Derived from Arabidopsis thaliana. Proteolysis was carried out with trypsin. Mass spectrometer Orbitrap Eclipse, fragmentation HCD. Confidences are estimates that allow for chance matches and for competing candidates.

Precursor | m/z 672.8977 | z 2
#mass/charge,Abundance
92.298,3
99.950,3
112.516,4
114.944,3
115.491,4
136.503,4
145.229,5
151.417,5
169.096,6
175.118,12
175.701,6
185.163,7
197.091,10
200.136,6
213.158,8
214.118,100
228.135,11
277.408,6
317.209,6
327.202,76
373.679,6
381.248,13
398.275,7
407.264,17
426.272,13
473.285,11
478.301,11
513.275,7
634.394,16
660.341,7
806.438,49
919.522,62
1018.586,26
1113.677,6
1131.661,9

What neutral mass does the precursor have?
That works out to 1343.781 Da: (m/z − 1.00728) × 2.

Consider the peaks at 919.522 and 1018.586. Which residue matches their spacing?
The separation is 99.064, consistent with valine (V) at residue mass 99.068.

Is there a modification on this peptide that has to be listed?
No, there is none to report.

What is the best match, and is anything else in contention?
VNLVIGDGVAFLK
P(correct): 0.99
Other candidates: none in contention

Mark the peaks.
int(LV-CO) (185.163), b2-NH3 (197.091), int(NL-CO) (200.136), int(LV) (213.158), b2 (214.118), int(NL) (228.135), b3 (327.202), a4 (398.275), y3 (407.264), b4 (426.272), y4 (478.301), y6 (634.394), y8 (806.438), y9 (919.522), y10 (1018.586)

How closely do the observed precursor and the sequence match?
The error is -0.3 ppm, given a calculated m/z of 672.8979.

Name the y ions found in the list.
y3, y4, y6, y8, y9 and y10.

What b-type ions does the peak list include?
b2, b3 and b4.

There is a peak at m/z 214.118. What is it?
The ion b2 accounts for m/z 214.118: the first 2 residues (VN), charge 1+.